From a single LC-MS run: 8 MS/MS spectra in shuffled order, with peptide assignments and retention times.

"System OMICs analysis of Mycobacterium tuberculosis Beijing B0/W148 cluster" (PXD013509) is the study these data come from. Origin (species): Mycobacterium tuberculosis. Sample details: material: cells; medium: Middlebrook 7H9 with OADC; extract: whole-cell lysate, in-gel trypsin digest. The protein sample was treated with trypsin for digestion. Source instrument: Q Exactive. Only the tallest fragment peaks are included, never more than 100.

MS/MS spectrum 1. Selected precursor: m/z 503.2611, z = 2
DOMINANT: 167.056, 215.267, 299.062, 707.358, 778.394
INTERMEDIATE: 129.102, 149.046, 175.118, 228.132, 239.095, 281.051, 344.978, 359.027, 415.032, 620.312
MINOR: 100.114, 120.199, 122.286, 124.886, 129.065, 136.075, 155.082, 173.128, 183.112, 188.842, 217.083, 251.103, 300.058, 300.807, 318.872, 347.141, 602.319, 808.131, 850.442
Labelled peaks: 175.118 y(1) +R | 620.312 y(6) | 707.358 y(7) +S | 778.394 y(8) +A | 129.065 b(2) +AG | 228.132 b(3) +V
Assignment: AGVASGMAVSR
Match confidence: almost certain, 99%
tR = 18.4 min

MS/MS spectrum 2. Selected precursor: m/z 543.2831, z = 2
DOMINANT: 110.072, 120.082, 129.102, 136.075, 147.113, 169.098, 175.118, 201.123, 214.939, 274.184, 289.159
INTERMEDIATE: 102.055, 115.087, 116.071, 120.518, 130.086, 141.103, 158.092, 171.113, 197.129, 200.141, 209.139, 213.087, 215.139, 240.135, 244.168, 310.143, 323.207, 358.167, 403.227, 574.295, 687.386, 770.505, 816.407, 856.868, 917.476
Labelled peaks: 175.118 y(1) +R | 289.159 y(2) +N | 574.295 y(5) +AVD | 687.386 y(6) +L | 816.407 y(7) +E | 917.476 y(8) +T | 169.098 b(2) +AP | 158.092 y(1)-17 | 141.103 a(2) | 102.055 imm(E)
Assignment: APTELAVDNR
Match confidence: almost certain, 99%
tR = 19.3 min

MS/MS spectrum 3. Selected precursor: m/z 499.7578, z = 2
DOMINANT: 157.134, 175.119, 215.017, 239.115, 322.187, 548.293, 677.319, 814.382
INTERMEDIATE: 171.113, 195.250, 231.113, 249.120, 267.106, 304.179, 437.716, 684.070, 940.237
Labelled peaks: 175.119 y(1) +R | 548.293 y(4) +MLE | 677.319 y(5) +E | 814.382 y(6) +H | 322.187 b(3) +ALH | 304.179 b(3)-18 | 157.134 a(2) | 239.115 internal HE-28 | 267.106 internal HE
Assignment: ALHEMLER
Match confidence: almost certain, 99%
tR = 21.3 min

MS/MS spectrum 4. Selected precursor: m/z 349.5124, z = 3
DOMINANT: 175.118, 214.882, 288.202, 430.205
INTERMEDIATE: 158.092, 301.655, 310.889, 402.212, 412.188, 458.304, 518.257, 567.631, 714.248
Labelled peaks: 175.118 y(1) +R | 288.202 y(2) +I | 518.257 y(4) +DD | 430.205 b(4) | 158.092 y(1)-17 | 412.188 b(4)-18 | 402.212 a(4)
Assignment: ARDSVDDIR
Match confidence: almost certain, 99%
tR = 15.1 min

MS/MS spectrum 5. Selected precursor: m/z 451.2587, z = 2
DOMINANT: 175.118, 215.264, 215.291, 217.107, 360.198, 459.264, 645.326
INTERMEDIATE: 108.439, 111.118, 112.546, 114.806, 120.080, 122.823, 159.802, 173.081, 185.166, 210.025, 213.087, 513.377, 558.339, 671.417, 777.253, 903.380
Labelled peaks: 175.118 y(1) +R | 360.198 y(4) +GGA | 459.264 y(5) +V | 558.339 y(6) +V | 671.417 y(7) +L | 213.087 b(2)-18
Assignment: ETLVVGGAR
Match confidence: almost certain, 99%
tR = 19.9 min

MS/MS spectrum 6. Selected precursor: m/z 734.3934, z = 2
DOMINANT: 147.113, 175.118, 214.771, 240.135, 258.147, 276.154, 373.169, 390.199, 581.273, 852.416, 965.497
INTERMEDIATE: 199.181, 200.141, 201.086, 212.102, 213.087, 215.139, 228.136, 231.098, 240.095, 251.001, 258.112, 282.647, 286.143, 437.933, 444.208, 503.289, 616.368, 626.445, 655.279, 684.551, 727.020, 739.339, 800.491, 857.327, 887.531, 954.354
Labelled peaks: 147.113 y(1) +K | 276.154 y(2) +E | 390.199 y(3) +N | 503.289 y(4) +L | 616.368 y(5) +L | 800.491 y(7) +AI | 887.531 y(8) +S | 200.141 b(2) +AK | 444.208 b(4) +ED | 581.273 b(5) +H | 739.339 b(7) +SA | 852.416 b(8) +I | 965.497 b(9) +L | 258.147 y(2)-18 | 373.169 y(3)-17 | 228.136 internal LN
Assignment: AKEDHSAILLNEK
Match confidence: almost certain, 99%
tR = 23.2 min

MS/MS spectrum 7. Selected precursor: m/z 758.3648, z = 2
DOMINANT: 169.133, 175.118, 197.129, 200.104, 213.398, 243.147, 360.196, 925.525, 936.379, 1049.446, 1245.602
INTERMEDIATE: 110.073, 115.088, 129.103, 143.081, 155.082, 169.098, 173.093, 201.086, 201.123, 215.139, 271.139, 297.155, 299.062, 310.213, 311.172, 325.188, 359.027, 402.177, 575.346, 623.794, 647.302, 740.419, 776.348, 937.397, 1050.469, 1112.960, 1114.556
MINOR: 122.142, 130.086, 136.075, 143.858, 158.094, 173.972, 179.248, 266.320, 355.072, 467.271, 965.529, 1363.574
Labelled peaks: 175.118 y(1) +R | 360.196 y(3) +QG | 647.302 y(6) +TAD | 776.348 y(7) +E | 936.379 y(8) +C(cam) | 1245.602 y(11) +PVI | 143.081 b(2) +AA | 200.104 b(3) +G | 271.139 b(4) +A | 158.094 y(1)-17 | 115.088 a(2) | 297.155 internal AGAP | 310.213 internal PVI | 325.188 internal GAPV
Assignment: AAGAPVIC(cam)ETADQGR
Match confidence: almost certain, 99%
tR = 22.5 min

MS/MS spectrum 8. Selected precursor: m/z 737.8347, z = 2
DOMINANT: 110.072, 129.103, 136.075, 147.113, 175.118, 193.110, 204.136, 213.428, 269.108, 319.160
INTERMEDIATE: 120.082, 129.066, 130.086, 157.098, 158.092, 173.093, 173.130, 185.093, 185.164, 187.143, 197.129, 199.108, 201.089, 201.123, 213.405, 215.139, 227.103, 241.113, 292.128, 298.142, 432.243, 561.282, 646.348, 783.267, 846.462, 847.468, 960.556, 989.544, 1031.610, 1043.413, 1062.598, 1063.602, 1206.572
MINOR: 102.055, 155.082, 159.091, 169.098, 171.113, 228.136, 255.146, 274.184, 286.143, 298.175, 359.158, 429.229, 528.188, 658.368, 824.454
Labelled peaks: 147.113 y(1) +K | 204.136 y(2) +G | 319.160 y(3) +D | 432.243 y(4) +I | 561.282 y(5) +E | 1206.572 y(11) | 269.108 b(2) +HM | 528.188 b(5) +GSD | 1043.413 b(9) | 129.103 y(1)-18 | 130.086 y(1)-17 | 241.113 a(2) | 286.143 internal IDG | 102.055 imm(E) | 110.072 imm(H) | 159.091 imm(W)
Assignment: HMGSDWSIEIDGK
Match confidence: almost certain, 99%
tR = 39.3 min